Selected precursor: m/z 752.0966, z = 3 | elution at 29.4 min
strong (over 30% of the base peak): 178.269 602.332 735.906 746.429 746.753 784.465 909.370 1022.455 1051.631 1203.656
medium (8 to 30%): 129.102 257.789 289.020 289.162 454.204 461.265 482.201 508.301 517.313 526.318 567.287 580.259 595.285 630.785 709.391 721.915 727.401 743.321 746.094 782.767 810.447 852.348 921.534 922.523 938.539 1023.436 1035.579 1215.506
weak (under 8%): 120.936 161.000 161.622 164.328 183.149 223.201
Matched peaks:
784.465: y7
746.429: parent-NH3+++
602.332: y11++
735.906: b13++
1203.656: y11
1051.631: b9
526.318: b9++
810.447: b7
938.539: b8
461.265: y8++
746.094: parent-H2O+++
921.534: y8
517.313: b9-H2O++
1035.579: y9
727.401: b13-NH3++
Matches:
  QVRPVTEKLPANHPLLTGQR 90%
Modified residues: none
Error: -1.2 ppm
Matched intensity: 46%
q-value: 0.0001
Protein: V-type proton ATPase catalytic subunit A (Atp6v1a, P50516)
Protein positions: 213-232
Stretches of unproven order: Q1-E7, P10-A11, P14-R20

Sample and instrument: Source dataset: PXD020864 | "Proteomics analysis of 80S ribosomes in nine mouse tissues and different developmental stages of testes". The sample was obtained from Mus musculus. Recorded for this sample: material: brain; time: adult; extract: 80S ribosome (monosome) proteins. Proteins were proteolysed with trypsin. MS/MS on Orbitrap Fusion Lumos, fragmentation by HCD.